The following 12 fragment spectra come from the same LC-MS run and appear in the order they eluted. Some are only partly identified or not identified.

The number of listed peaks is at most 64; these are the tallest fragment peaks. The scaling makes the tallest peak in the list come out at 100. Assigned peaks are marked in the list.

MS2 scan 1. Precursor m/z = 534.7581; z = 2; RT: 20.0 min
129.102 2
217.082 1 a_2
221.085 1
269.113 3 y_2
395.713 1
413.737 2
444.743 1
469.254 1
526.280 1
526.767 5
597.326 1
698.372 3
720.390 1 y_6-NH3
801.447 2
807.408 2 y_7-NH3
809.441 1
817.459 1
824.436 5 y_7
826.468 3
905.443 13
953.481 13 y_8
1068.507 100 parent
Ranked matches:
1. DESGVRRSY | 0.90
Looks chimeric with: NEKTTKVSY (2+, m/z 535.28): 597.326: y_5, 698.372: y_6, 801.447: b_7, 826.468: y_7

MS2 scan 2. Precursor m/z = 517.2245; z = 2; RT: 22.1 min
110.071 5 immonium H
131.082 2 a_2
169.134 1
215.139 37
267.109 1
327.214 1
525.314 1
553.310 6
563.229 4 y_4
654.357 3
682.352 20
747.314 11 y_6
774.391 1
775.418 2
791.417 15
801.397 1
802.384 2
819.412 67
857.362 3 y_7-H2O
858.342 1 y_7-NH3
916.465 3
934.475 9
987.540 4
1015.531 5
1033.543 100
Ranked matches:
1. SAQPSPHYM(ox) | 0.90
Looks chimeric with: RVAPEEHPV (2+, m/z 517.28): 215.139: y_2, 327.214: b_3, 553.310: b_5, 682.352: b_6, 819.412: b_7, 916.465: b_8

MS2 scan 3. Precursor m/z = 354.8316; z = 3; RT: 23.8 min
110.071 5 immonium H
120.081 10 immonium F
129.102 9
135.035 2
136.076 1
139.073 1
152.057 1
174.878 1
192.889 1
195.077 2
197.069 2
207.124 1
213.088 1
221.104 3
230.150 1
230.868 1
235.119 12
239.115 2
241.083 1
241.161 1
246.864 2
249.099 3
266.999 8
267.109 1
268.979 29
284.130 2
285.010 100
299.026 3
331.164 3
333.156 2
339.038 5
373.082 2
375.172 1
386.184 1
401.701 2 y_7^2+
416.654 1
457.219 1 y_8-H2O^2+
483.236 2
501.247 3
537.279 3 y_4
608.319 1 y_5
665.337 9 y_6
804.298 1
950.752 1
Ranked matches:
1. MEHGATRNF | 0.90

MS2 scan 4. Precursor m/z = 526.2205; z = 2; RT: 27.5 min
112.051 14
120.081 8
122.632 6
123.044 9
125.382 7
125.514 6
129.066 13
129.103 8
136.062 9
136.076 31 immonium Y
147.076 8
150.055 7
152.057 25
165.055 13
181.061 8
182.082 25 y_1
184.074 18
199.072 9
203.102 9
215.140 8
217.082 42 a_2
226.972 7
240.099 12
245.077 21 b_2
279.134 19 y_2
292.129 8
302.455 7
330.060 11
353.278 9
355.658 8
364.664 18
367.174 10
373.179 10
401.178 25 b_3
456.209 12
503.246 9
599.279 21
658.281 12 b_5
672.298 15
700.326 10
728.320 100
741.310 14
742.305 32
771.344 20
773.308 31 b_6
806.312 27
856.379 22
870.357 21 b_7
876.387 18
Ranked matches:
1. DERQEDPY | 0.98

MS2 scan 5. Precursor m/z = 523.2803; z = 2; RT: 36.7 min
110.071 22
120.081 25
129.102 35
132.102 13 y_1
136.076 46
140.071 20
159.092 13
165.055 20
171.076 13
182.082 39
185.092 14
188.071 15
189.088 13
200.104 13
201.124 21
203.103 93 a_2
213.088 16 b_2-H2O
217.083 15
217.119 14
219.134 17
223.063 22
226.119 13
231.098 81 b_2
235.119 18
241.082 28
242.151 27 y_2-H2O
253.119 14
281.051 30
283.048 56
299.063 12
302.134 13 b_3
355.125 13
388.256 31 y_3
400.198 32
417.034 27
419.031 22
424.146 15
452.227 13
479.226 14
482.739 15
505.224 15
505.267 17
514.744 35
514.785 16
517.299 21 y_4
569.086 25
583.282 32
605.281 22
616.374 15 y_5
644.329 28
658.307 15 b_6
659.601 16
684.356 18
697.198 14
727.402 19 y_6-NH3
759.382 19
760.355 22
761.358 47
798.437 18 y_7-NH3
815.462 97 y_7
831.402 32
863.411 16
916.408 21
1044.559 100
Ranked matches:
1. TEAQVEKQL | 0.99

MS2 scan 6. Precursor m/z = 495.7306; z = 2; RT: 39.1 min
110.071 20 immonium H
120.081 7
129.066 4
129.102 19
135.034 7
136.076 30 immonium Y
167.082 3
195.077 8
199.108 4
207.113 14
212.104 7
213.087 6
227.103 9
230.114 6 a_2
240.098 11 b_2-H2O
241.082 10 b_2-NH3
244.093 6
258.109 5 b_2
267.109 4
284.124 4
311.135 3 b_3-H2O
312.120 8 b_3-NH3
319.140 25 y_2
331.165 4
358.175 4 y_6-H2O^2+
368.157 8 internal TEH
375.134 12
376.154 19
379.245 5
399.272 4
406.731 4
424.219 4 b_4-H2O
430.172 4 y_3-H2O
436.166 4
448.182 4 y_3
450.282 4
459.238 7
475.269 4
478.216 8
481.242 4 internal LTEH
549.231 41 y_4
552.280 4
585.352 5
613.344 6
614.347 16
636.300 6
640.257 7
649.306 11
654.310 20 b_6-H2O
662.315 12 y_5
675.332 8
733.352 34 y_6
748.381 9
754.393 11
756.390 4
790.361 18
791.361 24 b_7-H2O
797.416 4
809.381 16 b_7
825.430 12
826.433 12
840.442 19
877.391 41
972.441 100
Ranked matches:
1. QEALTEHY | 0.99
Looks chimeric with: YAKLHPEM (2+, m/z 494.75): 376.154: y_3, 613.344: b_5, 754.393: y_6, 825.430: y_7

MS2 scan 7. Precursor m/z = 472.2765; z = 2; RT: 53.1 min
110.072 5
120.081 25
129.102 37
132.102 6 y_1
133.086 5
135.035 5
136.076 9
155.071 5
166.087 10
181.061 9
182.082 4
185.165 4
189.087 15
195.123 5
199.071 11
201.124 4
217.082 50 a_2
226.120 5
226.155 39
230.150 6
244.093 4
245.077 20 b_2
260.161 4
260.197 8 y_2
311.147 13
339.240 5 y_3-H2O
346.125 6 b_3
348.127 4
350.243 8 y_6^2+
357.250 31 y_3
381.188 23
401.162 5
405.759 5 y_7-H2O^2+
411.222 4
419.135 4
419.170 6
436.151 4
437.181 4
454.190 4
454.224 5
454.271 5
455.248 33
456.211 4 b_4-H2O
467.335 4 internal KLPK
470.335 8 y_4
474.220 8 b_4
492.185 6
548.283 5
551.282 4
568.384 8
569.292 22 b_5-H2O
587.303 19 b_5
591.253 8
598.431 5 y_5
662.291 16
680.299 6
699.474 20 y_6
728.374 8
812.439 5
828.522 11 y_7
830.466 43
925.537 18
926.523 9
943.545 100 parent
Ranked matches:
1. DETKLPKI | 0.99

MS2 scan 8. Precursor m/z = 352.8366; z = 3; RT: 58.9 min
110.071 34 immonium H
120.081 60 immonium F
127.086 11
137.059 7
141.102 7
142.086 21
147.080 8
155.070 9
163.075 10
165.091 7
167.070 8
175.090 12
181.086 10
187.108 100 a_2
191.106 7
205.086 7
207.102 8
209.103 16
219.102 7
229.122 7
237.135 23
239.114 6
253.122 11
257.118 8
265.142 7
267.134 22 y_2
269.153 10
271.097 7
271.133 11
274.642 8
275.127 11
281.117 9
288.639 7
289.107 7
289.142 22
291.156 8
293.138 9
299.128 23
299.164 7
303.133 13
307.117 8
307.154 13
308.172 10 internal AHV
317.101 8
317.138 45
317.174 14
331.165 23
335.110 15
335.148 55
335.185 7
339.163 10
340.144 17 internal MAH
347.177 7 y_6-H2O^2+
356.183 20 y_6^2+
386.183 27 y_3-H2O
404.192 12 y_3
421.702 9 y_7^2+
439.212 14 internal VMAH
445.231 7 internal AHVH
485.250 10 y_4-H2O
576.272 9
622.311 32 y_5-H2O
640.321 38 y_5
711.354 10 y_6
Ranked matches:
1. DVMAHVHTF | 0.99

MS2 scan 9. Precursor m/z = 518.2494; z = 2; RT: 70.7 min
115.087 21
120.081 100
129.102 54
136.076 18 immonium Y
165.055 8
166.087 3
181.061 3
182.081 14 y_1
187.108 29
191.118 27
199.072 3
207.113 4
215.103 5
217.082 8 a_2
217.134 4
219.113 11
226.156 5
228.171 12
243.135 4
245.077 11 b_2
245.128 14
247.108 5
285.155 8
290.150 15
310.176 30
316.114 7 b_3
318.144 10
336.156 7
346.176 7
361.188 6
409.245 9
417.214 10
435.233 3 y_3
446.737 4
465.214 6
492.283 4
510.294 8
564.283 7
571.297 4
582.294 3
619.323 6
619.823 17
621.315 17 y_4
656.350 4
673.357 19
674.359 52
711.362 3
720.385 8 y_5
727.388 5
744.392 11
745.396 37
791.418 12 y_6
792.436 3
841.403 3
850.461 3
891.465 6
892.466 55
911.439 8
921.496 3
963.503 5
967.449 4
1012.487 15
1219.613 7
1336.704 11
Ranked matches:
1. DEAVWRPY | 0.90
Looks chimeric with: AAFAYTVKY (2+, m/z 517.27): 290.150: b_3, 310.176: y_2, 361.188: b_4, 409.245: y_3, 510.294: y_4, 673.357: y_5, 744.392: y_6, 891.465: y_7

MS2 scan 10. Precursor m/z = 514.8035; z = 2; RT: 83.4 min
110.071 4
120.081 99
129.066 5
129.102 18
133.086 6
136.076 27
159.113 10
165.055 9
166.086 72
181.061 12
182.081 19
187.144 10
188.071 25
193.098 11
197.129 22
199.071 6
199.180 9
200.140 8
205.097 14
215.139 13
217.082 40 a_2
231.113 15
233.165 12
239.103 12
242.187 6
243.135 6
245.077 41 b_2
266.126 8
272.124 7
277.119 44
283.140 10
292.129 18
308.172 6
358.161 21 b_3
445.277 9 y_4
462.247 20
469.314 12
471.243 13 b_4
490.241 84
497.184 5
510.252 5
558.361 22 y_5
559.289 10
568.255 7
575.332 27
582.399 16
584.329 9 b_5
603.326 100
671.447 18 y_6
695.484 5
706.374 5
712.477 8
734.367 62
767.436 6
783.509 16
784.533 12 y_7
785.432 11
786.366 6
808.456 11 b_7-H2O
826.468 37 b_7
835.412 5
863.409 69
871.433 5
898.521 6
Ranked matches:
1. DELLLKNIA | 0.99

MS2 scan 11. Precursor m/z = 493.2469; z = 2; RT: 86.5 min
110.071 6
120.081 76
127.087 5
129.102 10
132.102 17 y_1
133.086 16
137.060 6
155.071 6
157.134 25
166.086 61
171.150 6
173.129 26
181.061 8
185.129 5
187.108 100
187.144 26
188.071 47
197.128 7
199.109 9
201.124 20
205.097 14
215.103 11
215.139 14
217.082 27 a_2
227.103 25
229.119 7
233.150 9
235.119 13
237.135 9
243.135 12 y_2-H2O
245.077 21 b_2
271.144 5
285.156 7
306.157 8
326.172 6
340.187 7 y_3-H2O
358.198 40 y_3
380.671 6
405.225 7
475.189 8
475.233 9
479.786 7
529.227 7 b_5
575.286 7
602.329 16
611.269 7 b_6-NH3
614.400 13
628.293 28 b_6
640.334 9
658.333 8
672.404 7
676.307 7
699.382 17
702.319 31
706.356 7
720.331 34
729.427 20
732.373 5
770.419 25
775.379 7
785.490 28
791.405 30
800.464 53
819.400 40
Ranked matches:
1. DELGNVPEL | 0.80
2. DIPTNSPEL | 0.05

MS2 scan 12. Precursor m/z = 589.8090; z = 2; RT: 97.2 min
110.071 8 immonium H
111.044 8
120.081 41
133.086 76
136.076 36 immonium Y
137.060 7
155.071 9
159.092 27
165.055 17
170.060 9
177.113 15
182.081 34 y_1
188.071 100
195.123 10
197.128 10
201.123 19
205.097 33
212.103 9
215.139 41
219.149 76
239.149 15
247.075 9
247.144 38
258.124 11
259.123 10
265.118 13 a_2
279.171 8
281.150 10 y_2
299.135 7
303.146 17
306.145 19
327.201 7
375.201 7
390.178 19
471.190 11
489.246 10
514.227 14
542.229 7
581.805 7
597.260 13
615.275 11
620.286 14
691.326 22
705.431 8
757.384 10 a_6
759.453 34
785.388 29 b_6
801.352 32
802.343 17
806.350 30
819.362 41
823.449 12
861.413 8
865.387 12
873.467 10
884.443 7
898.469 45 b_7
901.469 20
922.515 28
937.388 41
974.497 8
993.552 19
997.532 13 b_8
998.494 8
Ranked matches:
1. YEELHLIVY | 0.90
Looks chimeric with: ELMDAMVSHF (2+, m/z 590.26): 303.146: y_2, 390.178: y_3, 489.246: y_4, 620.286: y_5, 691.326: y_6, 806.350: y_7, 937.388: y_8

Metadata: Sampled organism(s): Homo sapiens. Experimental condition: material: primary tumor tissue (large intestine); clinical group: colorectal adenocarcinoma; extract: HLA class I peptides (W6/32 immunoprecipitation). Proteolytic digestion was not part of the sample preparation. Run on Orbitrap Ascend.